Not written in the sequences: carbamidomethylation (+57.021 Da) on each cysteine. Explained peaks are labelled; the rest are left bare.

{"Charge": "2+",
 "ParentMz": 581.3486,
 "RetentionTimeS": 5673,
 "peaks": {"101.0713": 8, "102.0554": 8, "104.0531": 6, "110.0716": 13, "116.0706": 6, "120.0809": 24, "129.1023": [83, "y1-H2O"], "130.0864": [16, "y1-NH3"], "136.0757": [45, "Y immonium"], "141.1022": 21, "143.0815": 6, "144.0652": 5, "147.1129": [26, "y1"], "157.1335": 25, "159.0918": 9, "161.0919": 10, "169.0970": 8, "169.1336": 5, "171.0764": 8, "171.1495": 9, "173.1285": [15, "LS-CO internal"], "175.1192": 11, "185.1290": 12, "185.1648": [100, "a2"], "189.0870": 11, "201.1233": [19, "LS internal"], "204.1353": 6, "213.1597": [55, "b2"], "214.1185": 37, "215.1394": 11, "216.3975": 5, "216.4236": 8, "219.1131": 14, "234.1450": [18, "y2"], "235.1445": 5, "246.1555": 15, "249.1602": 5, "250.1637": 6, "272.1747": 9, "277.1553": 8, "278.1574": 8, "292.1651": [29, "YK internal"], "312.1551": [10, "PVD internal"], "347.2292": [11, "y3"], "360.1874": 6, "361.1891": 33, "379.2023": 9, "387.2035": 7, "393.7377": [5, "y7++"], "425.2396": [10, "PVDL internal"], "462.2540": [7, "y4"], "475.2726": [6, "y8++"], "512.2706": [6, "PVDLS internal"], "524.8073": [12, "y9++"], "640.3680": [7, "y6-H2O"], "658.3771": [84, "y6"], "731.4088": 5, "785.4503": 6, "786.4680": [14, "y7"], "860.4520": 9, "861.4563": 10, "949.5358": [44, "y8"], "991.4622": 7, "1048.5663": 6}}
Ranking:
* IVYKPVDLSK [0.99]
Chemical formula: C55H92N12O15
Matched intensity: 58%
Backbone bonds with an ion: 8 of 9
From protein: Microtubule-associated protein tau (MAPT, P10636)
Protein positions: 625-634
Species: Homo sapiens
Measured neutral mass: 1160.683 Da
Cleavage: one end was not made by the enzyme
Order taken from the database: P5-V6

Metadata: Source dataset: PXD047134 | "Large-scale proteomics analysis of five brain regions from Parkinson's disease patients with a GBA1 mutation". Species: Homo sapiens. The sample: material: brain tissue; clinical group: idiopathic Parkinson's disease. The enzyme used for digestion was trypsin. The spectra come from Q Exactive HF, and fragmentation was by HCD.